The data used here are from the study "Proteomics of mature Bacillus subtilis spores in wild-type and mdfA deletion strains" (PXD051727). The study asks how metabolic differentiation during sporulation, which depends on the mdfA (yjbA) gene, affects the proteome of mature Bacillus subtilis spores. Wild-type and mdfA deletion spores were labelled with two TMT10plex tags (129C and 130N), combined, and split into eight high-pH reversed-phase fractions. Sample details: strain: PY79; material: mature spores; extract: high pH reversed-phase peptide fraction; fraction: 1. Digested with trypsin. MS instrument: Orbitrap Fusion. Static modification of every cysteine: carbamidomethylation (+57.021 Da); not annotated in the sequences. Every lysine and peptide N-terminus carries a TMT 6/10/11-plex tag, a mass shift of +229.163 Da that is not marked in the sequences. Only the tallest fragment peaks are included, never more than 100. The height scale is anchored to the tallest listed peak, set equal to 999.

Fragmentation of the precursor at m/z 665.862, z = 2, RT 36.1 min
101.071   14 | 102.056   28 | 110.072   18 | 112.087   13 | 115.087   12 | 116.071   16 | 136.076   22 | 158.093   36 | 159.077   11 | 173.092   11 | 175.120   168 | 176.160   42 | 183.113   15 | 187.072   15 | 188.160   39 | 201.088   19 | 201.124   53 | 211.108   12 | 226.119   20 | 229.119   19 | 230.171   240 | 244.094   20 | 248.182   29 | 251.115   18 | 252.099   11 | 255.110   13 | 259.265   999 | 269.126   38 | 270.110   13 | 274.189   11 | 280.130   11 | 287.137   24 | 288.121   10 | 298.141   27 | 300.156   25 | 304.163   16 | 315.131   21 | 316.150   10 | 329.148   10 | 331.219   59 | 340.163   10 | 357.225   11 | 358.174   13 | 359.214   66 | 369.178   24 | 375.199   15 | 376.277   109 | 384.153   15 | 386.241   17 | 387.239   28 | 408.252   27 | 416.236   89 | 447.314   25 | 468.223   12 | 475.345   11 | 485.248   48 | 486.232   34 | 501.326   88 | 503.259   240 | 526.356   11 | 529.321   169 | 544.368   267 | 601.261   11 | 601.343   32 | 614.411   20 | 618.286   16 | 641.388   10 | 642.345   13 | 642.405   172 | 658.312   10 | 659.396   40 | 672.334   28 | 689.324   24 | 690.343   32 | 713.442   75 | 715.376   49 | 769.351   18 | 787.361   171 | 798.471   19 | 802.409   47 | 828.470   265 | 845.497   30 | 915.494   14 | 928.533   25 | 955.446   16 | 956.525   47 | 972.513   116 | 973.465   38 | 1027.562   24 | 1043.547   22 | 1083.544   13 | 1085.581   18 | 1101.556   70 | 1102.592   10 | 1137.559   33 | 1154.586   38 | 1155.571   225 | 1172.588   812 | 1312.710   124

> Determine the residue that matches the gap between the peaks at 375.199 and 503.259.
The spacing of 128.060 matches glutamine (Q), whose residue mass is 128.059.

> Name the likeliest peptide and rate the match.
  EGILADQAER | 0.99

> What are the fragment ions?
101.071 (immonium Q) | 102.056 (immonium E) | 112.087 (immonium R-NH3) | 158.093 (y1-NH3) | 175.120 (y1) | 230.171 (tag ion) | 287.137 (y2-NH3) | 300.156 (int LAD) | 304.163 (y2) | 315.131 (int ADQ) | 329.148 (int QAE) | 331.219 (a1) | 358.174 (y3-NH3) | 359.214 (b1) | 375.199 (y3) | 416.236 (b2) | 485.248 (y4-H2O) | 486.232 (y4-NH3) | 501.326 (a3) | 503.259 (y4) | 529.321 (b3) | 601.261 (y5-NH3) | 614.411 (a4) | 618.286 (y5) | 642.405 (b4) | 689.324 (y6) | 713.442 (b5) | 802.409 (y7) | 828.470 (b6) | 915.494 (y8) | 928.533 (a7) | 956.525 (b7) | 972.513 (y9) | 1027.562 (b8)

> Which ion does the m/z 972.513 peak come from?
The ion at m/z 972.513 is y9, corresponding to the last 9 residues (GILADQAER), charge 1+.

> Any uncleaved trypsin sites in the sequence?
Missed sites: 0.

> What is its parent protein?
Riboflavin biosynthesis protein RibD (ribD, P17618), residues 123 to 132.